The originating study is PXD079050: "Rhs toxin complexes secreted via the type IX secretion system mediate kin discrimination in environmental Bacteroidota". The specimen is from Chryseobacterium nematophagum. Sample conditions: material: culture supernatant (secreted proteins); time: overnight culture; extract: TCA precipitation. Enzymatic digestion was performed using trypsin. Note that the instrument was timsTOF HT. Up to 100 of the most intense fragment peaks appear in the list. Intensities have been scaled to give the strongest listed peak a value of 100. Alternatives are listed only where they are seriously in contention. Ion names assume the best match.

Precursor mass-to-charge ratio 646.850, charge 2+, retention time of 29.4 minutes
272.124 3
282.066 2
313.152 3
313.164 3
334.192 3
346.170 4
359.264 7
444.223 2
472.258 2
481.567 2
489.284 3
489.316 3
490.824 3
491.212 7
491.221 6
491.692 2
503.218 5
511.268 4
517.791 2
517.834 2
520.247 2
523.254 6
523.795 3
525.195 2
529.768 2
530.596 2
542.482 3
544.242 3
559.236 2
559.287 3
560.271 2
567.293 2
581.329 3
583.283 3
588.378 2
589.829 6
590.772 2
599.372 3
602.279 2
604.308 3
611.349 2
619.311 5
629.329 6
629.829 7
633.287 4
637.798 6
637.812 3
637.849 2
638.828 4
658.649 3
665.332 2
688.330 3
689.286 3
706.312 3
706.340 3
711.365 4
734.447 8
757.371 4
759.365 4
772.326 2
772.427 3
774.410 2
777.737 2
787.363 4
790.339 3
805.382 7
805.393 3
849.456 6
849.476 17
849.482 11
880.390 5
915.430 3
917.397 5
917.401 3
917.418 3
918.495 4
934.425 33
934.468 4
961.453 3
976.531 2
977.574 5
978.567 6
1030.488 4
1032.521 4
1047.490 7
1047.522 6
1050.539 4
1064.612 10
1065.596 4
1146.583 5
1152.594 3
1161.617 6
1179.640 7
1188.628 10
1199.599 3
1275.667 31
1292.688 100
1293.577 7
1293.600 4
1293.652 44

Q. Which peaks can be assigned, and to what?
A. 359.264 [y3] | 444.223 [b4] | 489.284 [y8^2] | 491.212 [internal-DFVQ[Deamidated]] | 523.795 [y9-H2O^2] | 589.829 [y10^2] | 637.849 [precursor-H2O^2] | 689.286 [b6-NH3] | 706.312 [b6] | 734.447 [y6] | 787.363 [b7-H2O] | 805.382 [b7] | 849.476 [y7] | 917.401 [b8-NH3] | 934.425 [b8] | 977.574 [y8] | 1030.488 [b9-NH3] | 1047.522 [b9] | 1064.612 [y9] | 1146.583 [b10] | 1161.617 [y10-NH3] | 1292.688 [precursor]

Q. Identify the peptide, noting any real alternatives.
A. {"NNSKDFVQ[Deamidated]IVK": "firm"}

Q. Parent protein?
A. prolyl oligopeptidase (D1632_01215, A0A3M7LGG9), residues 281 to 291 (other genes whose proteins hold it: 1).

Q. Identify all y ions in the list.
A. y3, y6, y7, y8, y9 and y10.

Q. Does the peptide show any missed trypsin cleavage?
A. 1 missed, following K4.

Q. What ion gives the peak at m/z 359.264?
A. The signal at m/z 359.264 is annotated y3: the last 3 residues (IVK), charge 1+.